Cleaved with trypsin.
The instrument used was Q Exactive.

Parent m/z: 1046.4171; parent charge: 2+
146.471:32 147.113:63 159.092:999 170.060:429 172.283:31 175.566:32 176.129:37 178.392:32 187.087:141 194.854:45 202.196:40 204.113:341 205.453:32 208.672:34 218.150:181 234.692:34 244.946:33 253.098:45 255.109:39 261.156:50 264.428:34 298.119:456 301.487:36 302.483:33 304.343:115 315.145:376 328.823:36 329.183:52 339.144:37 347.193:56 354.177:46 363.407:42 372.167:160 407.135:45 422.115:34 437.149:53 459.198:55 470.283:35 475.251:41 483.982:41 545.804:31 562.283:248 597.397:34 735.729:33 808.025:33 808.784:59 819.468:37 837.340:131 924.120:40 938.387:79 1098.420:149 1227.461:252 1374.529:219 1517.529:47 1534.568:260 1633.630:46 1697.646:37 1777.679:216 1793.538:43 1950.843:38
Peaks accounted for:
m/z 147.113: y1+
m/z 159.092: W immonium
m/z 218.150: y2+
m/z 298.119: b2-NH3+
m/z 315.145: b2+
m/z 329.183: y3-H2O+
m/z 347.193: y3+
m/z 372.167: b3+
m/z 422.115: internal-C[Carbamidomethyl]TC[Carbamidomethyl]
m/z 437.149: internal-C[Carbamidomethyl]FE
m/z 459.198: b4+
m/z 475.251: y4+
m/z 562.283: y5+
m/z 837.340: y7+
m/z 938.387: y8+
m/z 1098.420: y9+
m/z 1227.461: y10+
m/z 1374.529: y11+
m/z 1517.529: y12-NH3+
m/z 1534.568: y12+
m/z 1633.630: y13+
m/z 1777.679: y15+
Call: WQGSVC[Carbamidomethyl]FEC[Carbamidomethyl]TC[Carbamidomethyl]DSQEAK
ID confidence: confident
Other candidates: none found
Modified residues: carbamidomethylation on C6, carbamidomethylation on C9 and carbamidomethylation on C11
Theoretical neutral mass: 2090.8132 Da
Bonds covered: 14 of 16
Order not fixed by the main ion series: W1-Q2, C11-D12